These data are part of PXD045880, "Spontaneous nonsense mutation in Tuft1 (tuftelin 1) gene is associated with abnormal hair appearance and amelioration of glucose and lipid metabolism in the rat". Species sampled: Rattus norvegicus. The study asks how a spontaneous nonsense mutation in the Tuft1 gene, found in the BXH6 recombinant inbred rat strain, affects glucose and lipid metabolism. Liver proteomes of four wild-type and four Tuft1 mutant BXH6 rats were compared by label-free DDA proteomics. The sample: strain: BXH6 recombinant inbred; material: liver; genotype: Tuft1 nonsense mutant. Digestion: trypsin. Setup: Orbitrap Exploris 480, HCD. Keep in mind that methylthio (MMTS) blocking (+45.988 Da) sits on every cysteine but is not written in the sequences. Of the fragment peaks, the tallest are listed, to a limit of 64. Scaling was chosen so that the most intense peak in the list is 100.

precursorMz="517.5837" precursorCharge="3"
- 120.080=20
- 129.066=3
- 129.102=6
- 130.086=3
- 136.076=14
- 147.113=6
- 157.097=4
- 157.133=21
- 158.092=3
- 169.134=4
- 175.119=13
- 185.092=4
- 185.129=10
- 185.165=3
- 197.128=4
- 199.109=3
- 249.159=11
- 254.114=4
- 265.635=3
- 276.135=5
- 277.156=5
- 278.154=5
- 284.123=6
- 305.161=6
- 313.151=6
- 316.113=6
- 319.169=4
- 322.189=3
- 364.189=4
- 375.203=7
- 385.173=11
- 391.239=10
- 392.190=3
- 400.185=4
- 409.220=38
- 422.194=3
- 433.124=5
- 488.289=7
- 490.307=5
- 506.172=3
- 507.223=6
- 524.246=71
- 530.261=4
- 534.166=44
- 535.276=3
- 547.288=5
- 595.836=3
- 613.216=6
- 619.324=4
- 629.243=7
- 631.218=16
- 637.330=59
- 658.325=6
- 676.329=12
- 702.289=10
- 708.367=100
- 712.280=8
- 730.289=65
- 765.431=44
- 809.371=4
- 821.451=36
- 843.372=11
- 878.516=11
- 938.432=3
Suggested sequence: TPADCPVIAIDSFR
Estimated confidence: 98%
Other contenders: none close
Modified residues: only the fixed ones; Formula: C67H107N17O21S2; Calculated monoisotopic mass: 1549.7269 Da; Precursor error: +1.5 ppm; Share of listed intensity explained: 73%; Bonds covered: 11 of 13; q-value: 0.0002; Protein's organism: Rattus norvegicus; Order taken from the database: T1-P2, A3-D4
Peaks accounted for: 120.080 imm. F | 157.133 internal-IA-CO | 158.092 y1-NH3 | 169.134 internal-PV-CO | 175.119 y1 | 185.129 internal-IA | 197.128 internal-PV | 199.109 b2 | 254.114 y4-NH3 2+ | 284.123 internal-PAD | 305.161 y2-NH3 | 319.169 y5 2+ | 322.189 y2 | 385.173 b4 | 392.190 y3-NH3 | 409.220 y3 | 433.124 internal-PADC | 506.172 a5 | 507.223 y4-NH3 | 524.246 y4 | 534.166 b5 | 613.216 b6-H2O | 619.324 y5-H2O | 629.243 internal-PADCPV | 631.218 b6 | 637.330 y5 | 702.289 a7 | 708.367 y6 | 712.280 b7-H2O | 730.289 b7 | 821.451 y7 | 843.372 b8